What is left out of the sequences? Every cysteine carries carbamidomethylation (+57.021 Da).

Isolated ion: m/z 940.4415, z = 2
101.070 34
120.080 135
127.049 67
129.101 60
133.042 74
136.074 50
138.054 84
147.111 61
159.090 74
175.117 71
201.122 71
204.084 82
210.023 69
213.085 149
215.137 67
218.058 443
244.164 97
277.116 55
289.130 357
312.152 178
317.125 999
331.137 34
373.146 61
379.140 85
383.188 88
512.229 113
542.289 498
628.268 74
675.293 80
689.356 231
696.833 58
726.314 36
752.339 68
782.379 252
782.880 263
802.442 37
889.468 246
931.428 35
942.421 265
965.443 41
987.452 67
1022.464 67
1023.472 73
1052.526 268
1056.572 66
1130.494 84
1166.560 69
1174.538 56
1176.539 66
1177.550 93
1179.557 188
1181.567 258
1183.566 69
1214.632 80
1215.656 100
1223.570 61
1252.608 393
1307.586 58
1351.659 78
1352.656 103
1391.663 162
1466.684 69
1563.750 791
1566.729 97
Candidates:
1) CGVPDVAEYSLFPNSPK (0.99)
Chemical formula: C84H126N20O27S
Mass error: -7.3 ppm
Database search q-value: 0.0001
Residues whose order the peaks leave open: C1-G2, P13-S15
Peak labels:
- 120.080: F immonium
- 129.101: y1-H2O
- 133.042: a1
- 136.074: Y immonium
- 147.111: y1
- 201.122: int(SL)
- 213.085: int(PD)
- 218.058: b2
- 244.164: y2
- 289.130: a3
- 312.152: int(VPD)
- 317.125: b3
- 383.188: int(PDVA)
- 512.229: int(PDVAE)
- 542.289: y5
- 628.268: b6
- 675.293: int(PDVAEY)
- 689.356: y6
- 782.379: y14²⁺
- 782.880: y14²⁺ isotope
- 802.442: y7
- 889.468: y8
- 931.428: precursor-H2O²⁺
- 1052.526: y9
- 1181.567: y10
- 1252.608: y11
- 1351.659: y12
- 1352.656: y12 isotope
- 1466.684: y13
- 1563.750: y14

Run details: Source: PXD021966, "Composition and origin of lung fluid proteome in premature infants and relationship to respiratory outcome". Species sampled: Homo sapiens. Experimental condition: material: tracheal aspirate; clinical group: intubated premature infant with lung injury. Proteins were proteolysed with trypsin. Peptides were fragmented with HCD and the spectra were recorded on Q Exactive.